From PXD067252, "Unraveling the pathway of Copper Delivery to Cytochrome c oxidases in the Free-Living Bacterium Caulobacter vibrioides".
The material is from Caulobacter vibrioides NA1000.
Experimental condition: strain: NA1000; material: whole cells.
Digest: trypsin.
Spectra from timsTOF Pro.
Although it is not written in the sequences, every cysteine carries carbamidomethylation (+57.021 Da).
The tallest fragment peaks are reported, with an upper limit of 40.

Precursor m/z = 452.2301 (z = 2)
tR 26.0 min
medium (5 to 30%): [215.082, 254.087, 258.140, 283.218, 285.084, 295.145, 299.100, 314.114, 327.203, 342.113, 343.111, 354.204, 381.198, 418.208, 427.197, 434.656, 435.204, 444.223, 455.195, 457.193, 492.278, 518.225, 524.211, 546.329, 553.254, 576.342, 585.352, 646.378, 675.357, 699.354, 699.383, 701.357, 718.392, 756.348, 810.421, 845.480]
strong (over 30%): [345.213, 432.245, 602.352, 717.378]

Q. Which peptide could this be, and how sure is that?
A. WDGLSPTK (prob. 99%)

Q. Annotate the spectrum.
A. y_3 (345.213) | y_4 (432.245) | y_6 (602.352) | y_7 (717.378) | y_3-H2O (327.203) | y_7-H2O (699.354)

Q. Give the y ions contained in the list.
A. y3, y4, y6 and y7.

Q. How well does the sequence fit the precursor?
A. Expected m/z 452.2322; deviation -4.6 ppm.